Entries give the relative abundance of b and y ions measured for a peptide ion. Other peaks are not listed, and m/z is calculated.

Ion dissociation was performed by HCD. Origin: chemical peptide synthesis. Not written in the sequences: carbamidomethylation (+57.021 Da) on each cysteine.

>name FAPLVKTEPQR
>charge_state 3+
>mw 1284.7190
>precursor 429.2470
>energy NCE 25
Peak, Peak m/z, I, annotation
1, 857.484, 8, y7
2, 758.416, 10, y6
3, 630.321, 12, y5
4, 569.833, 10, y10^2+
5, 534.314, 100, y9^2+
6, 529.273, 2, y4
7, 485.788, 13, y8^2+
8, 429.250, 20, b4
9, 400.230, 11, y3
10, 379.711, 3, y6^2+
11, 219.113, 15, b2
12, 200.619, 1, y3^2+
13, 175.119, 2, y1

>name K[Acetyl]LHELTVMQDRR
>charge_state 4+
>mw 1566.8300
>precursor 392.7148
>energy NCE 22
Peak, Peak m/z, I, annotation
1, 764.430, 4, b6
2, 663.382, 7, b5
3, 574.306, 15, y4
4, 550.298, 19, b4
5, 509.777, 23, y8^2+
6, 466.582, 27, y11^3+
7, 453.235, 100, y7^2+
8, 428.887, 27, y10^3+
9, 421.256, 14, b3
10, 402.711, 49, y6^2+
11, 382.719, 8, b6^2+
12, 353.177, 29, y5^2+
13, 332.195, 8, b5^2+
14, 331.220, 6, y2
15, 302.492, 5, y7^3+
16, 287.656, 3, y4^2+
17, 284.197, 3, b2
18, 275.653, 11, b4^2+
19, 268.810, 1, y6^3+
20, 211.132, 3, b3^2+
21, 175.119, 2, y1
22, 166.114, 10, y2^2+

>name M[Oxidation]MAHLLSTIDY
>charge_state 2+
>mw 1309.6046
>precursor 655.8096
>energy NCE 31
Peak, Peak m/z, I, annotation
1, 1129.538, 13, b10
2, 1014.511, 6, b9
3, 901.427, 21, b8
4, 800.379, 14, b7
5, 713.347, 42, b6
6, 600.263, 30, b5
7, 565.273, 6, b10^2+
8, 487.179, 16, b4
9, 451.217, 5, b8^2+
10, 410.192, 3, y3
11, 400.693, 4, b7^2+
12, 357.177, 8, b6^2+
13, 350.120, 2, b3
14, 300.635, 1, b5^2+
15, 297.108, 100, y2
16, 182.081, 85, y1

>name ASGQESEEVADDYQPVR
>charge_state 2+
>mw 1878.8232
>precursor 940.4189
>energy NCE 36
Peak, Peak m/z, I, annotation
1, 1536.681, 15, y13
2, 1407.639, 40, y12
3, 1320.607, 17, y11
4, 1191.564, 32, y10
5, 1062.521, 41, y9
6, 963.453, 75, y8
7, 892.416, 26, y7
8, 777.389, 57, y6
9, 689.274, 2, b7
10, 662.362, 100, y5
11, 560.231, 2, b6
12, 499.299, 14, y4
13, 473.199, 10, b5
14, 371.240, 86, y3
15, 344.156, 16, b4
16, 274.187, 3, y2
17, 216.098, 3, b3
18, 175.119, 38, y1
19, 159.076, 32, b2

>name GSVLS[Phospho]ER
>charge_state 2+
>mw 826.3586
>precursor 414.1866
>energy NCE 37
Peak, Peak m/z, I, annotation
1, 471.160, 9, y3
2, 304.162, 29, y2
3, 244.129, 4, b3
4, 175.119, 100, y1
5, 145.061, 18, b2

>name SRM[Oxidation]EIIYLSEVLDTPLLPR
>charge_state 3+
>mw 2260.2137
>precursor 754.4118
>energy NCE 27
Peak, Peak m/z, I, annotation
1, 1666.836, 2, b14
2, 1565.788, 4, b13
3, 1450.761, 3, b12
4, 1352.778, 3, y12
5, 1337.677, 19, b11
6, 1238.609, 44, b10
7, 1152.662, 9, y10
8, 1109.566, 8, b9
9, 1023.620, 30, y9
10, 1022.534, 28, b8
11, 938.990, 3, b16^2+
12, 924.551, 78, y8
13, 909.450, 39, b7
14, 833.921, 12, b14^2+
15, 811.467, 100, y7
16, 783.398, 3, b13^2+
17, 746.387, 40, b6
18, 725.884, 2, b12^2+
19, 696.440, 56, y6
20, 669.342, 18, b11^2+
21, 633.302, 12, b5
22, 619.808, 17, b10^2+
23, 595.393, 77, y5
24, 555.287, 13, b9^2+
25, 520.218, 2, b4
26, 511.771, 30, b8^2+
27, 498.340, 3, y4
28, 455.229, 21, b7^2+
29, 385.256, 9, y3
30, 373.697, 4, b6^2+
31, 348.724, 3, y6^2+
32, 298.200, 7, y5^2+
33, 272.172, 44, y2
34, 175.119, 4, y1

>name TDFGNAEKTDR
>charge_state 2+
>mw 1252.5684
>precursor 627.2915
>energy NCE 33
Peak, Peak m/z, I, annotation
1, 1152.528, 3, y10
2, 1079.464, 3, b10
3, 1037.501, 23, y9
4, 890.433, 54, y8
5, 863.389, 3, b8
6, 833.411, 19, y7
7, 719.368, 33, y6
8, 648.331, 29, y5
9, 606.252, 3, b6
10, 576.768, 20, y10^2+
11, 535.215, 2, b5
12, 519.254, 100, y9^2+
13, 445.720, 32, y8^2+
14, 421.172, 3, b4
15, 417.209, 13, y7^2+
16, 391.194, 22, y3
17, 364.150, 5, b3
18, 360.188, 4, y6^2+
19, 290.146, 6, y2
20, 217.082, 49, b2
21, 175.119, 35, y1

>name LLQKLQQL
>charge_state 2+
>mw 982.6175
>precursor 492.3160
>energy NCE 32
Peak, Peak m/z, I, annotation
1, 870.541, 34, y7
2, 757.457, 100, y6
3, 724.472, 19, b6
4, 629.398, 47, y5
5, 596.413, 10, b5
6, 501.303, 9, y4
7, 483.329, 19, b4
8, 435.774, 17, y7^2+
9, 426.769, 10, b7^2+
10, 388.219, 11, y3
11, 355.234, 20, b3
12, 260.160, 14, y2
13, 227.175, 60, b2
14, 132.102, 71, y1